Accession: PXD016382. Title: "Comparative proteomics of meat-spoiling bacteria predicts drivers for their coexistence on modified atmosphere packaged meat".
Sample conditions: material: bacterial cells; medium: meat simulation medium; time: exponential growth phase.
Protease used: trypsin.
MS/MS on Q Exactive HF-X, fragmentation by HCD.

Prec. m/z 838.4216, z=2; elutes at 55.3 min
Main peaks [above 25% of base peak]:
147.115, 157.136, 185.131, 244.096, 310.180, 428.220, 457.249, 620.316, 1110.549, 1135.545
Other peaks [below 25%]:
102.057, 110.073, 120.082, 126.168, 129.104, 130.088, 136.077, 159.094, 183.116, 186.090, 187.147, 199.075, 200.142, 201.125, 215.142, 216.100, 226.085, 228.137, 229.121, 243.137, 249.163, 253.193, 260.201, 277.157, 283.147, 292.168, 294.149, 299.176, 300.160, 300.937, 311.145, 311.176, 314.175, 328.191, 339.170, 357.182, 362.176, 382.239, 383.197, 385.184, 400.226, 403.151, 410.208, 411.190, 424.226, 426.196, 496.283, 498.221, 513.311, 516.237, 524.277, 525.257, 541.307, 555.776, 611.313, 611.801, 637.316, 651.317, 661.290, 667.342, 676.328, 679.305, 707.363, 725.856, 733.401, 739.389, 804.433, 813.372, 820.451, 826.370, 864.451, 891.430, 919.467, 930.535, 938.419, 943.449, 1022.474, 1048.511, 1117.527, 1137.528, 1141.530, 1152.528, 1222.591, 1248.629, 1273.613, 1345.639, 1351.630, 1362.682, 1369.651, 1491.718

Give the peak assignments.
147.115  y1
310.180  y2
457.249  y3
620.316  y4
733.401  y5
804.433  y6
919.467  y7
1048.511  y8
1135.545  y9
1248.629  y10
1362.682  y11
1491.718  y12
185.131  b2
314.175  b3
428.220  b4
541.307  b5
943.449  b9
129.104  y1-18
130.088  y1-17
292.168  y2-18
1117.527  y9-18
1345.639  y11-17
410.208  b4-18
411.190  b4-17
524.277  b5-17
611.313  b6-17
157.136  a2
400.226  a4
513.311  a5
183.116  IS-18 internal
200.142  NI-28 internal
201.125  IS internal
215.142  LE-28 internal
216.100  EN-28 internal
226.085  EN-18 internal
228.137  NI internal
243.137  LE internal
244.096  EN internal
249.163  IY-28 internal
277.157  IY internal
283.147  YF-28 internal
300.160  DAI internal
311.145  YF internal
339.170  LEN-18 internal
357.182  LEN internal
403.151  SEDA internal
424.226  IYF internal
102.057  immonium E
120.082  immonium F
136.077  immonium Y

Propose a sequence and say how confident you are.
1. ALENISEDAIYFYK [secure]

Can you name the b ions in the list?
b2, b3, b4, b5 and b9.

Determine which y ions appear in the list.
y1, y2, y3, y4, y5, y6, y7, y8, y9, y10, y11 and y12.

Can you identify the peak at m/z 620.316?
You are looking at y4 at m/z 620.316, which corresponds to the last 4 residues (YFYK), charge 1+.

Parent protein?
Uncharacterized protein (KII88_09540, A0AB35G1T8, Leuconostoc gelidum), residues 8 to 21.